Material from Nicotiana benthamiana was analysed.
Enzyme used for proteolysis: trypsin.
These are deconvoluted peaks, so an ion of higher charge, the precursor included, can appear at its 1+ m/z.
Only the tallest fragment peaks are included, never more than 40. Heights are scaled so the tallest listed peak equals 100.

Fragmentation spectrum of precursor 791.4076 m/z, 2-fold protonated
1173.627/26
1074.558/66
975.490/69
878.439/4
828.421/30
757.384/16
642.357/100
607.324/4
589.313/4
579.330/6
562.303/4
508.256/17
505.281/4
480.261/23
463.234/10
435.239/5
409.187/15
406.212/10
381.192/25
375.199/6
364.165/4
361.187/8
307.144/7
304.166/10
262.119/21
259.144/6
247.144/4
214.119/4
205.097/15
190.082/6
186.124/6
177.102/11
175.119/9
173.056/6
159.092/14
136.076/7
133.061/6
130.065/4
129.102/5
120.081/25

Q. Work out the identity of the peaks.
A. imm F 120.081, y1 175.119, a2 177.102, b2 205.097, internal FV 247.144, b3 262.119, internal GFV 304.166, y3 375.199, a4 381.192, b4 409.187, a5 480.261, b5 508.256, a6 579.330, b6-H2O 589.313, b6 607.324, y6 642.357, y7 757.384, y8 828.421, y9 975.490, y10 1074.558, y11 1173.627

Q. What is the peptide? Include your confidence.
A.
1) GFGFVVFADPAVAER, 0.99

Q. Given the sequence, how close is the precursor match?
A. From the calculated m/z, 791.4066, an error of +1.2 ppm follows.

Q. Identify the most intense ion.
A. The ion observed at m/z 642.357 is y6. It represents the last 6 residues (PAVAER), charge 1+.

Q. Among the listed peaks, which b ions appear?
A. b2, b3, b4, b5 and b6.

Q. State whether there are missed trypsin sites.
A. No.